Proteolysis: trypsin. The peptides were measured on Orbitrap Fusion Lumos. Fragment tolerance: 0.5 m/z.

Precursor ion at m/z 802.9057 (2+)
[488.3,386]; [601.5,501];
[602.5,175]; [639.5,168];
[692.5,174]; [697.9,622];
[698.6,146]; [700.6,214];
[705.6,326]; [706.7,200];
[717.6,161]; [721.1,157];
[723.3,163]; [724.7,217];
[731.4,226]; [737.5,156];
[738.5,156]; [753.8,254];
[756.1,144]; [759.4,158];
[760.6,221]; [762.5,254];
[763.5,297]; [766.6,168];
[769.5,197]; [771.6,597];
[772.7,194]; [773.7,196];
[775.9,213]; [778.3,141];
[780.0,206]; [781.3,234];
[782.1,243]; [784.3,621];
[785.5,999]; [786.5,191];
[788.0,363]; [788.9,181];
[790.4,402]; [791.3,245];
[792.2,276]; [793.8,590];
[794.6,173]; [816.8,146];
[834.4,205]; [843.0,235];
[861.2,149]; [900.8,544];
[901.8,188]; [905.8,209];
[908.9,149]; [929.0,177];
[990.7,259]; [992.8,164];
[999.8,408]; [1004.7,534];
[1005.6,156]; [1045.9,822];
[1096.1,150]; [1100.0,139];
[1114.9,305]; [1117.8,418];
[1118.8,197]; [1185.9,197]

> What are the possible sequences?
GQYAADVEAVINQAR 99%

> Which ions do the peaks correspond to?
m/z 488.3: y4
m/z 601.5: y5
m/z 602.5: y5 M+1
m/z 700.6: y6
m/z 705.6: b7
m/z 771.6: y7
m/z 772.7: y7 M+1
m/z 793.8: precursor-H2O 2+
m/z 900.8: y8
m/z 901.8: y8 M+1
m/z 999.8: y9
m/z 1004.7: b10
m/z 1005.6: b10 M+1
m/z 1114.9: y10
m/z 1117.8: b11
m/z 1118.8: b11 M+1
m/z 1185.9: y11

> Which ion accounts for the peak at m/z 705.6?
m/z: 705.6 | Ion: b7 | Description: the first 7 residues (GQYAADV), charge 1+

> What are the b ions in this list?
b7, b10 and b11.

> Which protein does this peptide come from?
Acid phosphatase (SELMODRAFT_111877, D8S9K3), residues 75 to 89.

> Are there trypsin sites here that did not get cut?
No, none.